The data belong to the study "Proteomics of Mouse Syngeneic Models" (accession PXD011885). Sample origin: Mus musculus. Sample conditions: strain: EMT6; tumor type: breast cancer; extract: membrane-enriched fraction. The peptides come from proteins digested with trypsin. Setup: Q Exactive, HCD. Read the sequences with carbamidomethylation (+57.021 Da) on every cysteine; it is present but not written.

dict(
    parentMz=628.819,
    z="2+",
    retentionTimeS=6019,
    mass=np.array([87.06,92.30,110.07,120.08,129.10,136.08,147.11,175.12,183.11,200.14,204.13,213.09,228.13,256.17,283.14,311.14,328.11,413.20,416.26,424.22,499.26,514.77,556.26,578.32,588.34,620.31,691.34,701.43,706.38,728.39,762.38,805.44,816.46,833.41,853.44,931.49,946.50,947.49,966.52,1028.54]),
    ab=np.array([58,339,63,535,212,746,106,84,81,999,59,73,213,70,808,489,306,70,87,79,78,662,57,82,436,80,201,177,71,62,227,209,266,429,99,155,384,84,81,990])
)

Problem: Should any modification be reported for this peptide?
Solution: No modifications to list.

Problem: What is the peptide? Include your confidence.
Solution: YFLAALCDVGK
Confidence: highly likely, 90%

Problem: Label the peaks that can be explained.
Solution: 147.11 -> y(1); 204.13 -> y(2); 691.34 -> y(6); 762.38 -> y(7); 833.41 -> y(8); 946.50 -> y(9); 311.14 -> b(2); 424.22 -> b(3); 129.10 -> y(1)-18; 283.14 -> a(2); 620.31 -> precursor-17^2; 256.17 -> int(LAA); 120.08 -> immonium F; 136.08 -> immonium Y
Apparently also in the isolation window: NLPDDITAALGR, charge 2, m/z 628.34; its peaks: 175.12 -> y(1); 228.13 -> b(2); 416.26 -> y(4); 588.34 -> y(6); 701.43 -> y(7); 816.46 -> y(8); 1028.54 -> y(10)